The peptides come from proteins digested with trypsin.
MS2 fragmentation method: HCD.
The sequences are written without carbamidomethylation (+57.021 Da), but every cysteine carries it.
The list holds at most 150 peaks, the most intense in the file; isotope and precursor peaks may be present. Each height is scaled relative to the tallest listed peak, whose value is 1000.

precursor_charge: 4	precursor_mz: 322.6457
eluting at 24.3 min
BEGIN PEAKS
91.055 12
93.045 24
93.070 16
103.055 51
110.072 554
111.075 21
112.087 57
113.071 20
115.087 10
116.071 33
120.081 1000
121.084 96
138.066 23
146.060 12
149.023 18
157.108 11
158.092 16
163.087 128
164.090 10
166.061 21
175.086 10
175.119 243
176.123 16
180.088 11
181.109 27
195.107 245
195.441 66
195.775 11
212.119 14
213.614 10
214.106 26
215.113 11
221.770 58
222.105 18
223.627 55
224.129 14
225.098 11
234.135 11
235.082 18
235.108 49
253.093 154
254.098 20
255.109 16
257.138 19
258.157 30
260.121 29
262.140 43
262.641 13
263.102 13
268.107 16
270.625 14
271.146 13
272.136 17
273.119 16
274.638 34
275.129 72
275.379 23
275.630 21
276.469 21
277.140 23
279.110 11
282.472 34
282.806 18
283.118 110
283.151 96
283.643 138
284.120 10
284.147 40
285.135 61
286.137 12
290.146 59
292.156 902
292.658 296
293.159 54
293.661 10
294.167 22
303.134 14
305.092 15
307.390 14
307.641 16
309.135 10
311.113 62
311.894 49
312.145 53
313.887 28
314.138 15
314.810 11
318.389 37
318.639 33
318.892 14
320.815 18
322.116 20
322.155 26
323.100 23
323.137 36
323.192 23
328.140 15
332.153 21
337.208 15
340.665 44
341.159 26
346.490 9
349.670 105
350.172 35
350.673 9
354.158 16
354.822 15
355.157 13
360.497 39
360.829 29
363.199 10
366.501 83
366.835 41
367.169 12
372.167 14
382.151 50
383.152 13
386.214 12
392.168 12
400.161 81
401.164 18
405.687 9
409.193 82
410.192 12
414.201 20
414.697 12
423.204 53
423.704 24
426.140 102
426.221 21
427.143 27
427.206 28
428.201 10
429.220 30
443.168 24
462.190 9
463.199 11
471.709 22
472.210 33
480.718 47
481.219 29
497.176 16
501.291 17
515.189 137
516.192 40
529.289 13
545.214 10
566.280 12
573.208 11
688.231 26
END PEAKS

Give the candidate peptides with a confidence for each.
[+43.0058]-FHDFDHRDR
How sure: 0.99

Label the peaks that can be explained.
m/z 175.119: y1
m/z 290.146: y2
m/z 223.627: y3²⁺
m/z 292.156: y4²⁺
m/z 195.107: y4³⁺
m/z 349.670: y5²⁺
m/z 423.204: y6²⁺
m/z 282.472: y6³⁺
m/z 480.718: y7²⁺
m/z 320.815: y7³⁺
m/z 366.501: y8³⁺
m/z 275.129: y8⁴⁺
m/z 328.140: b2
m/z 443.168: b3
m/z 157.108: y1-H2O
m/z 158.092: y1-NH3
m/z 272.136: y2-H2O
m/z 273.119: y2-NH3
m/z 429.220: y3-NH3
m/z 215.113: y3-NH3²⁺
m/z 566.280: y4-NH3
m/z 283.151: y4-H2O²⁺
m/z 283.643: y4-NH3²⁺
m/z 340.665: y5-H2O²⁺
m/z 341.159: y5-NH3²⁺
m/z 414.201: y6-H2O²⁺
m/z 471.709: y7-H2O²⁺
m/z 472.210: y7-NH3²⁺
m/z 163.087: a1
m/z 318.389: p-NH3⁴⁺
m/z 225.098: int(HD-CO)
m/z 235.108: int(DF-CO)
m/z 253.093: int(HD)
m/z 263.102: int(DF)
m/z 294.167: int(HR)
m/z 400.161: int(HDF)
m/z 409.193: int(DHR)
m/z 515.189: int(HDFD)
m/z 110.072: imm(H)
m/z 112.087: imm(R-NH3)
m/z 120.081: imm(F)
m/z 111.075: imm(H) M+1
m/z 121.084: imm(F) M+1
m/z 164.090: a1 M+1
m/z 176.123: y1 M+1
m/z 195.441: y4³⁺ M+1
m/z 195.775: y4³⁺ M+2
m/z 224.129: y3²⁺ M+1
m/z 254.098: int(HD) M+1
m/z 275.379: y8⁴⁺ M+1
m/z 275.630: y8⁴⁺ M+2
m/z 282.806: y6³⁺ M+1
m/z 284.147: y4-NH3²⁺ M+1
m/z 292.658: y4²⁺ M+1
m/z 293.159: y4²⁺ M+2
m/z 293.661: y4²⁺ M+3
m/z 318.639: p-NH3⁴⁺ M+1
m/z 318.892: p-NH3⁴⁺ M+2
m/z 350.172: y5²⁺ M+1
m/z 350.673: y5²⁺ M+2
m/z 366.835: y8³⁺ M+1
m/z 367.169: y8³⁺ M+2
m/z 401.164: int(HDF) M+1
m/z 423.704: y6²⁺ M+1
m/z 481.219: y7²⁺ M+1
m/z 516.192: int(HDFD) M+1